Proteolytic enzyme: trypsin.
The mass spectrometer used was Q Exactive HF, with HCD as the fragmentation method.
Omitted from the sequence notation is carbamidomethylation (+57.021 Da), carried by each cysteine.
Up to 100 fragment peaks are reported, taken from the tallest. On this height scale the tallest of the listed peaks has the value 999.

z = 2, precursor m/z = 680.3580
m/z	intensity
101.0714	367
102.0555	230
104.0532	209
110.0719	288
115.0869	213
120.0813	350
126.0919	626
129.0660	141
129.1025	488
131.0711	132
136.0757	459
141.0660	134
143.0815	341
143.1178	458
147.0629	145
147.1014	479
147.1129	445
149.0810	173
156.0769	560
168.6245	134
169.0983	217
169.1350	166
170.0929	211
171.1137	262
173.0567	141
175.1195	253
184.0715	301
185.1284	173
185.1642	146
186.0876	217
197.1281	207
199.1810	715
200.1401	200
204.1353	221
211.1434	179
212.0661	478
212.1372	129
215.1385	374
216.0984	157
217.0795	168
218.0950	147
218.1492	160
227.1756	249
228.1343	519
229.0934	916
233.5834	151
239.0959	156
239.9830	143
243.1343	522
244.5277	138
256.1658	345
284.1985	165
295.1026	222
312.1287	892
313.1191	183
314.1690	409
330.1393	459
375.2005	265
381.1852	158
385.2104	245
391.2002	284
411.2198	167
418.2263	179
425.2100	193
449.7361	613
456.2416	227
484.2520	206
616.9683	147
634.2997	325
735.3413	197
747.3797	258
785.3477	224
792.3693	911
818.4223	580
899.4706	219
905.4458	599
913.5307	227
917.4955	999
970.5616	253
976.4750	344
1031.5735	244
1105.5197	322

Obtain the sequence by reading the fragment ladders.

A neutral mass of 1358.701 Da follows from the precursor at m/z 680.3580 with charge 2+.

The y ladder begins at 19.018 (water plus a proton) and is read from the C-terminus:
y1 147.1129: +128.0951 = K
y2 204.1353: +57.0224 = G
y4 418.2263: +214.0910 = a gap that may be D + V (this step gives no order)
y6 634.2997: +216.0734 = a gap that may be D + T, or E + S (this step gives no order)
y7 747.3797: +113.0800 = L/I
y8 818.4223: +71.0426 = A
y9 917.4955: +99.0732 = V
From the last y ion up to MH+: 442.21 = unidentified residues

b series read N-terminus first; origin at a proton (1.007):
b2 229.0934: +228.0861 = a gap that may be M + P, or N + N (this step gives no order)
b3 330.1393: +101.0459 = T

The complement of y 917.4955 lies 113.08 from b 330.1393: L/I

Result: (228.0861 Da)TLVAL(216.0734 Da)(214.0910 Da)GK, incomplete where a mass is shown. I and L are not distinguished.

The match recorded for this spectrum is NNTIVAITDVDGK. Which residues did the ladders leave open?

The gap of 228.0861 is NN, calculated 228.086.
The gap of 216.0734 is TD, calculated 216.075.
The gap of 214.0910 is VD, calculated 214.095.
Peptide mass: 1358.704 Da (calculated).

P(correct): 99%
Annotation:
147.1129 → y1
204.1353 → y2
418.2263 → y4
634.2997 → y6
747.3797 → y7
818.4223 → y8
917.4955 → y9
229.0934 → b2
330.1393 → b3
129.1025 → y1-H2O
899.4706 → y9-H2O
212.0661 → b2-NH3
312.1287 → b3-H2O
313.1191 → b3-NH3
425.2100 → b4-H2O